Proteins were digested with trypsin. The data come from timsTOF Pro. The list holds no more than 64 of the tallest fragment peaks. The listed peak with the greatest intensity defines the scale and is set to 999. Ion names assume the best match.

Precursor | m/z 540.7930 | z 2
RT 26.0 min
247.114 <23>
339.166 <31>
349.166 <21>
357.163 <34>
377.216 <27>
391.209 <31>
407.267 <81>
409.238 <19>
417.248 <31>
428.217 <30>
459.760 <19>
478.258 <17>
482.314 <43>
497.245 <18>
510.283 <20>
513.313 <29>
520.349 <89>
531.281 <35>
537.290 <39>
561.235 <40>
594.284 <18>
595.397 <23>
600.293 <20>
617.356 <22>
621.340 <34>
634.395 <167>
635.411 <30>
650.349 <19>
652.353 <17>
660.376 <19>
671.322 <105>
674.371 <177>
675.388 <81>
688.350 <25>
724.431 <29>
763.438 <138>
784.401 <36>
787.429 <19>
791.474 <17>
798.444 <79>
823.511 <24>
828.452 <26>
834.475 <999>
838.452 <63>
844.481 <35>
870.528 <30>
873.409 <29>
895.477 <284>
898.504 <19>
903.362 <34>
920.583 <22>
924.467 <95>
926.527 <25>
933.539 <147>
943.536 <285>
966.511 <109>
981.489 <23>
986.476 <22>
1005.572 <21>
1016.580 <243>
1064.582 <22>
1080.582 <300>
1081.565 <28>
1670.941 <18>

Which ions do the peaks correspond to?
y3 +LFK 407.267; y4 +I 520.349; y5 +N 634.395; y6 +E 763.438; y7 +A 834.475; y8 +V 933.539; b2 +M(+15.99)V 247.114; b5 +AEN 561.235; prec 1080.582; int(AENI) 428.217

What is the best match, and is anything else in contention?
- M(+15.99)VAENILFK: high, 99%

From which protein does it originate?
cAMP-dependent protein kinase regulatory subunit (AM587_10007020, W2MD97), residues 144 to 152 (other genes whose proteins hold it: 1).

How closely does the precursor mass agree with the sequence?
Error in ppm: +2.7 (calculated m/z 540.7915).